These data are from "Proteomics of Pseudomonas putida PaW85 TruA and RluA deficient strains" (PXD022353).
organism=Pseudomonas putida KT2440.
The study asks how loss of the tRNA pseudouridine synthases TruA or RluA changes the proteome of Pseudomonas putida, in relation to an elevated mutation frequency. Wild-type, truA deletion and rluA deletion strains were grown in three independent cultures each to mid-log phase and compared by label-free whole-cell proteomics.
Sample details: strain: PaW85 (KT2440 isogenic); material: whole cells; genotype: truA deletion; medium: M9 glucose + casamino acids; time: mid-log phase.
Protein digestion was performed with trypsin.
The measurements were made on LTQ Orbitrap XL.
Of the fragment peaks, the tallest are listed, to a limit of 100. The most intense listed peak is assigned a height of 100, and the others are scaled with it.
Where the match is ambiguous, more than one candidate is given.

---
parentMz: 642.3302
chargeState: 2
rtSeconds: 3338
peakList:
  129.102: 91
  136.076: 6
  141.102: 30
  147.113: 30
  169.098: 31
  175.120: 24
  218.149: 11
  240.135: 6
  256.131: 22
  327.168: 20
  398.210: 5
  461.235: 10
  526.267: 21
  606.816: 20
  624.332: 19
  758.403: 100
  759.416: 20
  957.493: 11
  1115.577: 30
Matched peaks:
- 218.149: y2
- 461.235: y4
- 758.403: y7
- 957.493: y9
- 1115.577: y11
- 606.816: y12++
- 169.098: b2
- 256.131: b3
- 327.168: b4
- 398.210: b5
- 526.267: b6
- 141.102: a2
Peptide: APSAAQPSINEKA
Reliability: high, 99%
Mods: none; Calculated mass: 1282.6517 Da; Error: -4.6 ppm; Share of listed intensity explained: 61%; From protein: Protein GrpE (grpE, Q88DU1); Protein positions: 173-185; Organism: Pseudomonas putida